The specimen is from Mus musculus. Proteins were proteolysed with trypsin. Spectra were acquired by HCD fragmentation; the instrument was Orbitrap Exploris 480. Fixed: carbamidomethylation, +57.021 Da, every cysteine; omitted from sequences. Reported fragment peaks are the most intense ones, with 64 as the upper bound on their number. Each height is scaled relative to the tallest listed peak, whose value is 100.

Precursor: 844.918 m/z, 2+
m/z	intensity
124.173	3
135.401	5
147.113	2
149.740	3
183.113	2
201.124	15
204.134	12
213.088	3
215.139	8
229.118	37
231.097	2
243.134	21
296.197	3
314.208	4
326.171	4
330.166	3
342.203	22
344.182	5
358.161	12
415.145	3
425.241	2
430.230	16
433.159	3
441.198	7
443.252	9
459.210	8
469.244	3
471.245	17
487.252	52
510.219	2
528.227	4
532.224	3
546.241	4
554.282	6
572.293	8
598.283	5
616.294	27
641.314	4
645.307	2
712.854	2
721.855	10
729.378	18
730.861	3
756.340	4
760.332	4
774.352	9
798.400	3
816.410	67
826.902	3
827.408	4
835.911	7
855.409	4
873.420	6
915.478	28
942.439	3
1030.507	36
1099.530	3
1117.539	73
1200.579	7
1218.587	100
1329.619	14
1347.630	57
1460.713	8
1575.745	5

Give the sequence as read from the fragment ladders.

The precursor ion at m/z 844.918 carries charge 2+, so its neutral mass is 1687.821 Da.

y series, read from the C-terminus, starting from water plus a proton (19.018):
y1 147.113: +128.095 = K
y2 204.134: +57.021 = G
y4 430.230: +226.096 = a gap, perhaps E + P
y5 487.252: +57.022 = G
y6 616.294: +129.042 = E
y7 729.378: +113.084 = L/I
y8 816.410: +87.032 = S
y9 915.478: +99.068 = V
y10 1030.507: +115.029 = D
y11 1117.539: +87.032 = S
y12 1218.587: +101.048 = T
y13 1347.630: +129.043 = E
y14 1460.713: +113.083 = L/I
y15 1575.745: +115.032 = D
From the last y ion to the whole peptide (MH+): 113.08 = L/I

From a start of one proton (1.007), the b ions read from the N-terminal end:
b2 229.118: +228.111 = a gap, perhaps D + L/I, or E + V, or M + P
b3 342.203: +113.085 = L/I
b4 471.245: +129.042 = E
b5 572.293: +101.048 = T
b7 774.352: +202.059 = a gap, perhaps A + M, or D + S
b8 873.420: +99.068 = V

Sequence with mass gaps: LDLETSDVSLEG[gap 226.096]GK. Mass does not tell L from I, so L stands for either.

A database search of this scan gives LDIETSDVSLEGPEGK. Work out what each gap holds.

226.096 = PE (calculated 226.095)
The whole peptide comes to 1687.815 Da, against 1687.821 measured.

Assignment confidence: 0.99
Fragment assignments: 147.113 [y1], 204.134 [y2], 430.230 [y4], 487.252 [y5], 616.294 [y6], 729.378 [y7], 816.410 [y8], 915.478 [y9], 1030.507 [y10], 1117.539 [y11], 1218.587 [y12], 1347.630 [y13], 1460.713 [y14], 730.861 [y14²⁺], 1575.745 [y15], 229.118 [b2], 342.203 [b3], 471.245 [b4], 572.293 [b5], 774.352 [b7], 873.420 [b8], 469.244 [y5-H2O], 598.283 [y6-H2O], 798.400 [y8-H2O], 1099.530 [y11-H2O], 1200.579 [y12-H2O], 1329.619 [y13-H2O], 721.855 [y14-H2O²⁺], 554.282 [b5-H2O], 641.314 [b6-H2O], 756.340 [b7-H2O], 855.409 [b8-H2O], 942.439 [b9-H2O], 201.124 [a2], 314.208 [a3], 443.252 [a4], 835.911 [precursor-H2O²⁺], 213.088 [internal-ET-H2O], 215.139 [internal-IE-CO], 231.097 [internal-ET], 243.134 [internal-IE], 326.171 [internal-IET-H2O], 330.166 [internal-SLE], 344.182 [internal-IET], 358.161 [internal-DIE], 433.159 [internal-ETSD], 459.210 [internal-DIET]